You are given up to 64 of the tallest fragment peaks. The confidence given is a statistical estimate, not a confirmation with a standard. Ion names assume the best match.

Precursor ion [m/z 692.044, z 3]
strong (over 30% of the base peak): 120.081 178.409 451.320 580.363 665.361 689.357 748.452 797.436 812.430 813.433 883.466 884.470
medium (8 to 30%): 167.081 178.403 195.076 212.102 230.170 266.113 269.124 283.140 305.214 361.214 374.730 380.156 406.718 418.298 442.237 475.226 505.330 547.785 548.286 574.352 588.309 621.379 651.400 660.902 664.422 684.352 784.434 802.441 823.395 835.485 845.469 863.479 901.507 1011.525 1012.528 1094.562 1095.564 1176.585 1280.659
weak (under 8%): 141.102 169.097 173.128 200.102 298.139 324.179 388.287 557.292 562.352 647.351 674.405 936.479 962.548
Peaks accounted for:
120.081 immonium F
298.139 PAE internal
305.214 whole tag
374.730 y4^2
418.298 b1
451.320 y1
505.330 b2
562.352 y2-H2O
580.363 y2
647.351 b3-H2O
651.400 y3
665.361 b3
748.452 y4
784.434 a4
812.430 b4
813.433 b4+i
845.469 y5-H2O
863.479 y5
883.466 b5
962.548 y6
1011.525 b6
1012.528 b6+i
1094.562 b7-H2O
Likeliest peptide: [TMTpro]-LSC[Carbamidomethyl]FAQTVS[Formyl]PAEK[TMTpro] (probable)
Modifications: a TMTpro tag on the N-terminus, carbamidomethylation on C3, formylation on S9 and a TMTpro tag on K13
Elemental formula: C79[13C]14H150N18[15N]4O28S
Matched intensity: 44%
Bond coverage: 12 of 12
Protein: Fascin (FSCN1, Q16658)
Residues: 119-131
Species: Homo sapiens
Measured neutral mass: 2073.110 Da
Order not fixed by the main ion series: none

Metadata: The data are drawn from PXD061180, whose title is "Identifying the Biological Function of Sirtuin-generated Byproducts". Derived from Homo sapiens. Recorded for this sample: strain: HCT116; material: cell lysate; extract: soluble fraction after 48-58 °C heat gradient; multiplexed treatments: water control, O-acetyl-ADP-ribose, ADP-ribose, nicotinamide, NAD, AMP (1 mM each). The digest was prepared with trypsin. Fragmentation: HCD; instrument: Orbitrap Fusion Lumos.